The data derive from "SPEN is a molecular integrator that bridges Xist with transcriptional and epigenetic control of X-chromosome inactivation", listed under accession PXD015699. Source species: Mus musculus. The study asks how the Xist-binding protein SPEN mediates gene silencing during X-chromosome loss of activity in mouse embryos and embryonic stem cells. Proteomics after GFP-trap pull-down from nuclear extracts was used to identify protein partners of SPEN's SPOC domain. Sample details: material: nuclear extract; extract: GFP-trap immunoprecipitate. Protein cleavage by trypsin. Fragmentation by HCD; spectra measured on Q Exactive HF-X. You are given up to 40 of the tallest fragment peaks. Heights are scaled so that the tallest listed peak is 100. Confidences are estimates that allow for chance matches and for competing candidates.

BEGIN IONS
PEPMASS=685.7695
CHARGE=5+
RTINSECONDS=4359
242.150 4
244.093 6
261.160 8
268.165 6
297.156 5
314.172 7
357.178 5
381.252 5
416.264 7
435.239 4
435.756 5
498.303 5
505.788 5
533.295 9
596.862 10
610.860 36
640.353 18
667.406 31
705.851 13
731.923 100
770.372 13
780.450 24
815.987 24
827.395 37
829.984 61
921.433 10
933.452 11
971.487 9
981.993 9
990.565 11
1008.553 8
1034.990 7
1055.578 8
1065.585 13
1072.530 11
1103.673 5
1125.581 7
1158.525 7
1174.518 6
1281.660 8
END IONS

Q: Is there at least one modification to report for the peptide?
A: Modifications to report: none.

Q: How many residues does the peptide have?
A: The peptide is 29 residues long.

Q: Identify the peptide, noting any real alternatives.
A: IRLDQDRLPIIEPVINEESEGIDHNIQIR
Conf.: very strong, 99%

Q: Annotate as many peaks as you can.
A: 242.150 (int IQ), 244.093 (int DQ), 357.178 (int LDQ), 416.264 (y_3), 498.303 (b_4), 505.788 (b_8++), 533.295 (y_9++), 610.860 (b_10++), 667.406 (b_11++), 705.851 (y_12++), 731.923 (b_12++), 770.372 (y_13++), 780.450 (y_6), 827.395 (y_14++), 829.984 (b_14++), 981.993 (y_17++), 990.565 (y_8-H2O), 1008.553 (y_8), 1065.585 (y_9), 1281.660 (y_11)

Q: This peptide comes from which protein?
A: Non-structural maintenance of chromosomes element 4 (Nsmce4a, G3XA30), residues 316 to 344.

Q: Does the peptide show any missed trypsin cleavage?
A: 2, after R2 and R7.

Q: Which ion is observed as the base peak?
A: mz=731.923; ion=b_12++; description=the first 12 residues (IRLDQDRLPIIE), charge 2+

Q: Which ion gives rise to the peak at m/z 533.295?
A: That's y_9++ at m/z 533.295, in other words the last 9 residues (GIDHNIQIR), charge 2+.